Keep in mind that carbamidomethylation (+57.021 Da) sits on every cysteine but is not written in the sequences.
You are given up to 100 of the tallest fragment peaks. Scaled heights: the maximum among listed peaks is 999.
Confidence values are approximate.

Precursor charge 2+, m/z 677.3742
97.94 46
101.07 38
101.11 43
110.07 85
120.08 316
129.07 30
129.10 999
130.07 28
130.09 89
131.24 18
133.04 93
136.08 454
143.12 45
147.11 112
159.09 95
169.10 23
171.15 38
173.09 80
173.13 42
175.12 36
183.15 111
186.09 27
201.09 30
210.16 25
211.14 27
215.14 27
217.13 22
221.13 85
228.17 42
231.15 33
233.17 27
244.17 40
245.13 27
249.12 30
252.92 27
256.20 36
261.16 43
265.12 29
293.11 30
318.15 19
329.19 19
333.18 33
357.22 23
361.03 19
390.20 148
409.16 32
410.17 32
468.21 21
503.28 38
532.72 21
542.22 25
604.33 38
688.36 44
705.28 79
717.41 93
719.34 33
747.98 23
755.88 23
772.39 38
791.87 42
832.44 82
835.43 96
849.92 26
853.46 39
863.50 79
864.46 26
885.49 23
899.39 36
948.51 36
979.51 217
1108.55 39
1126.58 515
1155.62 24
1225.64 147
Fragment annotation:
147.11	y1
333.18	y3
390.20	y4
503.28	y5
604.33	y6
717.41	y7
832.44	y8
979.51	y9
1126.58	y10
1225.64	y11
228.17	b2
129.10	y1-H2O
130.09	y1-NH3
1108.55	y10-H2O
210.16	b2-H2O
211.14	b2-NH3
357.22	b3-H2O
101.11	a1
410.17	internal-FFD
120.08	imm. F
Assignment: KVFFDITIGGEK
Conf.: high
Modifications: none; Molecular formula: C64H100N14O18; Theoretical neutral mass: 1352.7340 Da; Mass error: -0.1 ppm; Explained intensity: 54%; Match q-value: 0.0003; Species: Nematostella vectensis; Observed mass: 1352.734 Da

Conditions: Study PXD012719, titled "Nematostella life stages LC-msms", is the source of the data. The material is from Nematostella vectensis. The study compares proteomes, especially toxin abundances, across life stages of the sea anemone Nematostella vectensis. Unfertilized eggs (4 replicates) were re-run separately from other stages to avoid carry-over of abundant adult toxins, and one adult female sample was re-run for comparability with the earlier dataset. Protease: trypsin. Mass spectrometer: Q Exactive. Fragment peaks have been charge-reduced to 1+ wherever their charge could be determined.